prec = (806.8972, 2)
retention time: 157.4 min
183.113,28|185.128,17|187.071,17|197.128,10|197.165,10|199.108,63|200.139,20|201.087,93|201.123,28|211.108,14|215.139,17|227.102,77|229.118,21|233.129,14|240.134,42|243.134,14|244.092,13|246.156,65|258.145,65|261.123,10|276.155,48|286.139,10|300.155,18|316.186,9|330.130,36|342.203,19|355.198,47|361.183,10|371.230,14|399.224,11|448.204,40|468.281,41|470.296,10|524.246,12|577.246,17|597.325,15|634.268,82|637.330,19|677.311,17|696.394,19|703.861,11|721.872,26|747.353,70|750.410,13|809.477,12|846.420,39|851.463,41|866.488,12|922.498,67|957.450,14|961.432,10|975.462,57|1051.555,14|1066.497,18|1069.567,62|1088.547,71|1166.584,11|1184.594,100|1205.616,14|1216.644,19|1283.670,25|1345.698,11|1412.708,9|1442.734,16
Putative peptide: AEEVDFATLLYDAR
Posterior probability: 0.99
Mods: none
Elemental formula: C72H109N17O25
Monoisotopic mass: 1611.7781 Da
Precursor mass error: +1.1 ppm
Explained intensity: 31%
Bond coverage: 11 of 13
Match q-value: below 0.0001
Organism: Chlorobaculum tepidum
Neutral mass: 1611.780 Da
Residues the ladder does not order: A1-E2, A13-R14
Ion assignments: 246.156 y2, 361.183 y3, 524.246 y4, 637.330 y5, 750.410 y6, 851.463 y7, 922.498 y8, 1069.567 y9, 1184.594 y10, 1283.670 y11, 1412.708 y12, 201.087 b2, 330.130 b3, 1051.555 y9-H2O, 1166.584 y10-H2O

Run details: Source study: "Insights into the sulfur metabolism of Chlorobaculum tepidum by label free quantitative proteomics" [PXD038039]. The sample was prepared from Chlorobaculum tepidum TLS. The digesting enzyme was trypsin. The technique used to fragment the peptides was HCD.